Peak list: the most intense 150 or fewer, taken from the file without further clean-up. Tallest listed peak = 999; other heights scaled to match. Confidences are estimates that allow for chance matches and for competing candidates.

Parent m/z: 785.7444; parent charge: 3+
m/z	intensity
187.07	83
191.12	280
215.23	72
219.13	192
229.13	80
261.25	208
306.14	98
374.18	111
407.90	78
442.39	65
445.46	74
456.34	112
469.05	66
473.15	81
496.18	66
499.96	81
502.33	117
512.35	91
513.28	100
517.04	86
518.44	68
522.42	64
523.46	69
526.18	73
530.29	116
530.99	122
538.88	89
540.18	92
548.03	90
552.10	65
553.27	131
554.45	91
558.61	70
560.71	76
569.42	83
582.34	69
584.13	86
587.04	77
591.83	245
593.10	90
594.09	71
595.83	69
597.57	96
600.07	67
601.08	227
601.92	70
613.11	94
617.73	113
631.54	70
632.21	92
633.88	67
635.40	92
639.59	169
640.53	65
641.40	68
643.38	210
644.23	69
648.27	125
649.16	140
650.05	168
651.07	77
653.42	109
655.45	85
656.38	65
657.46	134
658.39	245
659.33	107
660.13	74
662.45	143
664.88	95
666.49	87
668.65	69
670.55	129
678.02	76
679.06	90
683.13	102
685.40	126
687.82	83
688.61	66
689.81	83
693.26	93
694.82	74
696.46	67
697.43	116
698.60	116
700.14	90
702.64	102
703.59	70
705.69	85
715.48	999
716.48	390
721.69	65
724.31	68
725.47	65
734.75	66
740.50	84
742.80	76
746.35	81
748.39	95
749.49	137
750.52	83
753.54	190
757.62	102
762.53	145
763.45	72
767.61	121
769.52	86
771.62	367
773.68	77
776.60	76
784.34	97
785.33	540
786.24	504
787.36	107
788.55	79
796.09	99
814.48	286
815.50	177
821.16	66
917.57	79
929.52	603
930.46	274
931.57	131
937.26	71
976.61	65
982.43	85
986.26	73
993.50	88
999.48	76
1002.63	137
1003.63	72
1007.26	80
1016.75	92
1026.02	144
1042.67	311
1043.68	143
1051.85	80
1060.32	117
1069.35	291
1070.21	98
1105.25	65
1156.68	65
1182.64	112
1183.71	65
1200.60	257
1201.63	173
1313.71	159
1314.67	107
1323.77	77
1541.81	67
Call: FASSELQ(deam)HTPTIIDVGGVQIGGK - high, 95%
Mass error: -0.2 ppm; Explained intensity: 39%; Cleavages seen: 13 of 22; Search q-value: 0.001; Taxon: Ruminiclostridium cellulolyticum; Observed mass: 2354.211 Da
Matched peaks:
m/z 261.25: y3
m/z 374.18: y4
m/z 502.33: y5
m/z 658.39: y7
m/z 715.48: y8
m/z 814.48: y9
m/z 407.90: y9^2
m/z 929.52: y10
m/z 1042.67: y11
m/z 917.57: y18^2
m/z 1069.35: y21^2
m/z 219.13: b2
m/z 306.14: b3
m/z 635.40: b6
m/z 1200.60: b11
m/z 601.08: b11^2
m/z 1313.71: b12
m/z 657.46: b12^2
m/z 1541.81: b14
m/z 771.62: b14^2
m/z 821.16: b15^2
m/z 641.40: y7-NH3
m/z 697.43: y8-H2O
m/z 746.35: b7-H2O
m/z 591.83: b11-H2O^2
m/z 762.53: b14-H2O^2
m/z 191.12: a2
m/z 659.33: y7 iso1
m/z 716.48: y8 iso1
m/z 815.50: y9 iso1
m/z 930.46: y10 iso1
m/z 1043.68: y11 iso1
m/z 1201.63: b11 iso1
m/z 1314.67: b12 iso1

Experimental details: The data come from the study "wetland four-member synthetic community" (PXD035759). Sample conditions: organism: Ruminiclostridium cellulolyticum + Desulfovibrio vulgaris + Methanospirillum hungatei + Methanosaeta concilii; strain: H10 + Hildenborough + JF-1 + GP6; material: cells (quad-culture cell pellet); medium: modified VM medium with 10 g/L cellulose. Digestion: trypsin. Run on LTQ Orbitrap Elite, fragmented with HCD. Expect fragment mass errors of up to 0.5 m/z.